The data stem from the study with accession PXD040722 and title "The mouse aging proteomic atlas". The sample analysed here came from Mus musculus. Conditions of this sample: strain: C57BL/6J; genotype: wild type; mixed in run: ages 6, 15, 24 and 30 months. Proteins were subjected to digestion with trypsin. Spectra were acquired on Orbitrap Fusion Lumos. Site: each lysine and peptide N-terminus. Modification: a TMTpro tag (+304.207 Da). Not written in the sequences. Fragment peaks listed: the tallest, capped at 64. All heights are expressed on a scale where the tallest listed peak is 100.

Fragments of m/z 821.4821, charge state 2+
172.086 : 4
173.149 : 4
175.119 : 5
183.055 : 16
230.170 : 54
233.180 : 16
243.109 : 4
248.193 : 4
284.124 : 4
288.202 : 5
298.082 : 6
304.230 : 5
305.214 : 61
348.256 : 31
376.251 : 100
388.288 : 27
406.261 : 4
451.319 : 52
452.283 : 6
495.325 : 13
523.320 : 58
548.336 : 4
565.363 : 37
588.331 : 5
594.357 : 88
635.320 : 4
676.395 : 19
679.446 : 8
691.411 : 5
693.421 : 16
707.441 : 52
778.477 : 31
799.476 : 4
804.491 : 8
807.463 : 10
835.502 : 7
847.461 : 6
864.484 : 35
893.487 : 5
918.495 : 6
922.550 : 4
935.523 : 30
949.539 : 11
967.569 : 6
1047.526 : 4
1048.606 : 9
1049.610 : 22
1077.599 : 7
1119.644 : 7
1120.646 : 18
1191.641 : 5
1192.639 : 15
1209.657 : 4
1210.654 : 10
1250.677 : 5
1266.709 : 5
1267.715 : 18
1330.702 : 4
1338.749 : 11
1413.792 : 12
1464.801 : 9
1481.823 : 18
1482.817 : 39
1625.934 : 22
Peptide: AFALAGNQNK (confidence 99%)
Mods: only the fixed ones
Formula: C61[13C]14H122N16[15N]4O20
Monoisotopic mass: 1640.9495 Da
Mass error: +0.1 ppm
Intensity explained: 65%
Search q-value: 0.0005
Source protein: Murinoglobulin-1 (Mug1, P28665)
Residues: 1155-1164
Protein's organism: Mus musculus
Observed mass: 1640.950 Da
Cleavage: one end was not made by the enzyme
Order not shown by the fragments: none
Labelled peaks:
int NQ	243.11
cleaved tag	305.21
a1	348.26
b1	376.25
y1	451.32
a2	495.33
b2	523.32
y2-NH3	548.34
y2	565.36
b3	594.36
y3-NH3	676.40
a4	679.45
y3	693.42
b4	707.44
b5	778.48
y4	807.46
b6	835.50
y5-NH3	847.46
y5	864.48
y6-NH3	918.50
y6	935.52
b7	949.54
y7	1048.61
a8	1049.61
b8	1077.60
y8	1119.64
b9	1191.64
y9	1266.71